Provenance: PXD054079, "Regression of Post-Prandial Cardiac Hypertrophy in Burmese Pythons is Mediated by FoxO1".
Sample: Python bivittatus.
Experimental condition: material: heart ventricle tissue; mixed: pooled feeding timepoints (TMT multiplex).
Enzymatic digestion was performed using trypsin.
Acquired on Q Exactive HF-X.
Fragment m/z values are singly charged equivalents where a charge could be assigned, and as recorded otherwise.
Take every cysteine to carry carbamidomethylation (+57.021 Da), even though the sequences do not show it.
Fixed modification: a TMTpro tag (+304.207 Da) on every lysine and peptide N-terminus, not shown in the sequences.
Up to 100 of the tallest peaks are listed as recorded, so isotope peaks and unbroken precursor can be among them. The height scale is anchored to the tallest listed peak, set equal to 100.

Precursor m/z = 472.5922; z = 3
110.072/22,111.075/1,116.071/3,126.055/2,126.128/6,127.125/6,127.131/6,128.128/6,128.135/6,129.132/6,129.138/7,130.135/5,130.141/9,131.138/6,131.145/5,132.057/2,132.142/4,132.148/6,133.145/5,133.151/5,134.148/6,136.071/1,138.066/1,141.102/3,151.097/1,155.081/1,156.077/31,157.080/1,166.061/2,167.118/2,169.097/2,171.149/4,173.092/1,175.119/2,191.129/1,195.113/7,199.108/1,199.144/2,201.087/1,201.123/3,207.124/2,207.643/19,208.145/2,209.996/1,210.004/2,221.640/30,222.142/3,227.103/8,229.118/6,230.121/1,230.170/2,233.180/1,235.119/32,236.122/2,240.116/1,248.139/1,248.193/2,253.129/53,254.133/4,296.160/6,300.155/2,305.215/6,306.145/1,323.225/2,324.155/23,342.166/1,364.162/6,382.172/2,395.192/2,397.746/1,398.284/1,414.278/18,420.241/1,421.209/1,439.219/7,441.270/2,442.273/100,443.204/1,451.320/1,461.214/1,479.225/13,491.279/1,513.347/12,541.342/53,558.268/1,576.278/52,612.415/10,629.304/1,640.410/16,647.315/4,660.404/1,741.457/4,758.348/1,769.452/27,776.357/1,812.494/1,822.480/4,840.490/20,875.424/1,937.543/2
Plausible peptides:
1) HVVEAPPEPH (confidence 0.99)
Modified residues: only the fixed ones
Calculated mass: 1414.7530 Da
Protein match: Titin (TTN, A0A9F5I8Y1)
Location: 752-761
Protein's organism: Python bivittatus
Neutral mass: 1414.755 Da
Cleavage: one end was not made by the enzyme
Fragment ions: 442.273: b1, 541.342: b2, 253.129: y2, 576.278: y5, 235.119: y2-H2O, 156.077: y1, 221.640: b1²⁺, 769.452: b4, 324.155: internal PPE, 110.072: immonium H, 840.490: b5, 414.278: a1, 640.410: b3, 479.225: y4, 513.347: a2, 612.415: a3, 130.141: tag reporter, 227.103: internal PE, 195.113: internal PP, 129.138: tag reporter, 126.128: tag reporter, 128.135: tag reporter, 131.138: tag reporter, 129.132: tag reporter, 127.131: tag reporter, 132.148: tag reporter, 128.128: tag reporter, 305.215: whole tag, 364.162: y3-H2O, 127.125: tag reporter, 134.148: tag reporter, 229.118: internal VE, 131.145: tag reporter, 130.135: tag reporter, 133.151: tag reporter, 133.145: tag reporter, 171.149: internal VV-CO, 132.142: tag reporter, 741.457: a4, 822.480: b5-H2O, 647.315: y6, 254.133: y2 13C, 222.142: b1²⁺ 13C, 201.123: internal VE-CO, 141.102: internal AP-CO, 300.155: internal VEA, 169.097: internal AP, 199.144: internal VV, 236.122: y2-H2O 13C, 937.543: b6, 395.192: internal EAPP, 382.172: y3, 167.118: internal PP-CO, 306.145: internal PPE-H2O, 776.357: y7, 758.348: y7-H2O, 157.080: y1 13C, 558.268: y5-H2O, 421.209: internal PPEP, 199.108: internal PE-CO, 201.087: internal EA, 111.075: immonium H 13C, 138.066: y1-H2O, 875.424: y8, 240.116: y4²⁺, 173.092: internal EA-CO, 629.304: y6-H2O, 461.214: y4-H2O, 812.494: a5, 230.121: internal VE 13C